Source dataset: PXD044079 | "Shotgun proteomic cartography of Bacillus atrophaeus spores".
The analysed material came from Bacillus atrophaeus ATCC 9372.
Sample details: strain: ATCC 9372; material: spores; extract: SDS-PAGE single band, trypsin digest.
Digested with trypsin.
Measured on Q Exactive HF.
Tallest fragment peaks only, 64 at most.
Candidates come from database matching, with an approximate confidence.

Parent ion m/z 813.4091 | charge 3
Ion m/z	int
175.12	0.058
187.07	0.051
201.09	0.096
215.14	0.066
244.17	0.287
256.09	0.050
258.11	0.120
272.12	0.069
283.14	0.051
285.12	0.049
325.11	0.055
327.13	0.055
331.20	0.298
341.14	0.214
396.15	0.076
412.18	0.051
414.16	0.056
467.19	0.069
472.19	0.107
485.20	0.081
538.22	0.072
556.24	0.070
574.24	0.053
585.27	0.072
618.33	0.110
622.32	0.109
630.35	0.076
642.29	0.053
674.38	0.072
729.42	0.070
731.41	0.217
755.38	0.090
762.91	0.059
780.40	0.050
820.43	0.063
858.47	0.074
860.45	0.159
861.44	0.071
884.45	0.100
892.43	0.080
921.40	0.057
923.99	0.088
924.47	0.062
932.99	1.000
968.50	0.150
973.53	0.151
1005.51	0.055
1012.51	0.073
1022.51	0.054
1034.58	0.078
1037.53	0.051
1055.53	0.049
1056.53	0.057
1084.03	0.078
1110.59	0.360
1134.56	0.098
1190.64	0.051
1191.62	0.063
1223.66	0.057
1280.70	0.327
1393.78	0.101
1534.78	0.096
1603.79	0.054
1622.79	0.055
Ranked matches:
#1 AAEGSSAPGADMIGIHLEGPFVSPK (confidence 99%)
Elemental formula: C107H168N28O35S
Mass error: +4.4 ppm
Cleavages seen: 17 of 24
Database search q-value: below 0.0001
Measured neutral mass: 2437.205 Da
Residues the ladder does not order: A1-E3, G9-A10, P20-V22, P24-K25
Ions assigned:
- internal EG, 187.07
- internal AE, 201.09
- y2, 244.17
- internal AEG, 258.11
- b3, 272.12
- y3, 331.20
- internal PGAD, 341.14
- internal PGADM, 472.19
- b6-H2O, 485.20
- b7-H2O, 556.24
- b7, 574.24
- internal PGADMI, 585.27
- y6, 674.38
- y7, 731.41
- y14^2, 762.91
- y15^2, 820.43
- y8, 860.45
- y17^2, 884.45
- y18-NH3^2, 924.47
- y18^2, 932.99
- y19^2, 968.50
- y9, 973.53
- y21^2, 1055.53
- y22^2, 1084.03
- y10, 1110.59
- y11, 1223.66
- y12, 1280.70
- y13, 1393.78